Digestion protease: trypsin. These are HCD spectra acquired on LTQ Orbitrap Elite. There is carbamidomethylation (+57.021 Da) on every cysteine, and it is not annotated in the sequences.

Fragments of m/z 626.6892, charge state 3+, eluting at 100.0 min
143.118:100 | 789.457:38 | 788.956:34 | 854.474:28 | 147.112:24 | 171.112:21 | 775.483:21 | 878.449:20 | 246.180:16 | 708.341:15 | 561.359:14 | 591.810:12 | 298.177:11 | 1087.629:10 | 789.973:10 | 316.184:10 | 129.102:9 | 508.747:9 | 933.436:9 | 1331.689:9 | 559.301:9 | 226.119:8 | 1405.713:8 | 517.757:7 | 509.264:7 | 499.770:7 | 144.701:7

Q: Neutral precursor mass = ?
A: 1877.046 Da, found by subtracting 1.00728 from the m/z and multiplying the difference by 3.

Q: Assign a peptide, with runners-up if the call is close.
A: {"GLMGYRLSPQTLTTIVK": 0.99}

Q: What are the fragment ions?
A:
  147.112 y1
  246.180 y2
  561.359 y5
  775.483 y7
  1087.629 y10
  788.956 y14^2
  854.474 y15^2
  171.112 b2
  878.449 b8
  129.102 y1-H2O
  143.118 a2
  226.119 internal-PQ
  298.177 internal-LSP
  316.184 internal-TLT
  789.457 y14^2 isotope

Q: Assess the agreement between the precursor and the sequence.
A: Computed m/z 626.6888, giving +0.7 ppm error.